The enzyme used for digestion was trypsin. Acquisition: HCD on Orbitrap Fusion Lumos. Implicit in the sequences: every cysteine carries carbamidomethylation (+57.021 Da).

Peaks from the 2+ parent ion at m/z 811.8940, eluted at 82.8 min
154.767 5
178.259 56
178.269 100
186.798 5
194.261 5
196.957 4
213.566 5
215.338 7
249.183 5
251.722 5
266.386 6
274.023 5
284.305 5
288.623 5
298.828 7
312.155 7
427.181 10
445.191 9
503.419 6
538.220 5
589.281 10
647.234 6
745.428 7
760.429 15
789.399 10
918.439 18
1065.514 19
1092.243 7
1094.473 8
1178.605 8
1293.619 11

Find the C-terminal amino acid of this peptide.
Arginine, symbol R.

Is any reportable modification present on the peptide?
None to report.

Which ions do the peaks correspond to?
589.281	y4
789.399	y6
918.439	y7
1065.514	y8
1178.605	y9
1293.619	y10
445.191	b4
312.155	b3-H2O
427.181	b4-H2O

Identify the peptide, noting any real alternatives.
ESLDLFESIWNNR - confident

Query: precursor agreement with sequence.
Taking 811.8941 as the calculated m/z, the error equals -0.1 ppm.

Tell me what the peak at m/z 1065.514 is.
m/z 1065.514 is assigned as y8, that is, the last 8 residues (FESIWNNR), charge 1+.

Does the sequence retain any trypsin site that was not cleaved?
Zero missed sites.

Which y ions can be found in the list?
y4, y6, y7, y8, y9 and y10.